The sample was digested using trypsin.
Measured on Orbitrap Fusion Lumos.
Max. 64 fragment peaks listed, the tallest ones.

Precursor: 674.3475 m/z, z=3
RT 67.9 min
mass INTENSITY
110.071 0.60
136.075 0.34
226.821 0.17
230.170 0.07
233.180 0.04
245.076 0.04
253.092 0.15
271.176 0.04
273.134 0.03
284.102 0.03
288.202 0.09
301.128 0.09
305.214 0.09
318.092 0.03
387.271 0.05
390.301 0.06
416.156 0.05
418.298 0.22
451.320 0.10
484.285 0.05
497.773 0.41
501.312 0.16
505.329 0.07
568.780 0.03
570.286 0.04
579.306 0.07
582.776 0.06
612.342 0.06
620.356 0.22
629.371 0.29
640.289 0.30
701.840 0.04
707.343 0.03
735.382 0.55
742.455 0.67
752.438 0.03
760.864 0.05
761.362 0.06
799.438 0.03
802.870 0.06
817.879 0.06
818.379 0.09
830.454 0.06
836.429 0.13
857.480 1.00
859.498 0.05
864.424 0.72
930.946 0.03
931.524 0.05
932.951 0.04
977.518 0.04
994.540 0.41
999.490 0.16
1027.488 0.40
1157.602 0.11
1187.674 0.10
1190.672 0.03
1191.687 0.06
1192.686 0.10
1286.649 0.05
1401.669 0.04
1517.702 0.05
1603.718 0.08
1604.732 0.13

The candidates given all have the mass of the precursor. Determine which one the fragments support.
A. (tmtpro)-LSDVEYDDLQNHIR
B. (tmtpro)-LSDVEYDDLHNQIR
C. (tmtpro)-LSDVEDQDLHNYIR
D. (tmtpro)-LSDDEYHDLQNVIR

D. Matched b and y ions by option: 6 for A, 6 for B, 6 for C and 23 for D.

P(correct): 0.99
Assignments: 857.480 (y(7)); 864.424 (b(5)); 742.455 (y(6)); 110.071 (imm H); 735.382 (b(4)); 994.540 (y(8)); 497.773 (y(8) 2+); 1027.488 (b(6)); 136.075 (imm Y); 640.289 (b(8) 2+); 629.371 (y(5)); 620.356 (b(3)); 418.298 (b(1)); 501.312 (y(4)); 999.490 (a(6)); 253.092 (int. HD); 836.429 (a(5)); 1604.732 (y(13) iso1); 1157.602 (y(9)); 305.214 (whole tag); 301.128 (int. YH); 818.379 (b(11) 2+ iso1); 288.202 (y(2)); 1603.718 (y(13)); 579.306 (y(9) 2+); 505.329 (b(2)); 390.301 (a(1)); 612.342 (y(5)-NH3); 582.776 (b(7) 2+); 817.879 (b(11) 2+); 761.362 (b(10) 2+ iso1); 387.271 (y(3)); 1286.649 (y(10)); 416.156 (int. YHD); 484.285 (y(4)-NH3); 760.864 (b(10) 2+); 271.176 (y(2)-NH3); 245.076 (int. DE); 1401.669 (y(11)); 977.518 (y(8)-NH3); 273.134 (int. YH-CO); 318.092 (int. SDD)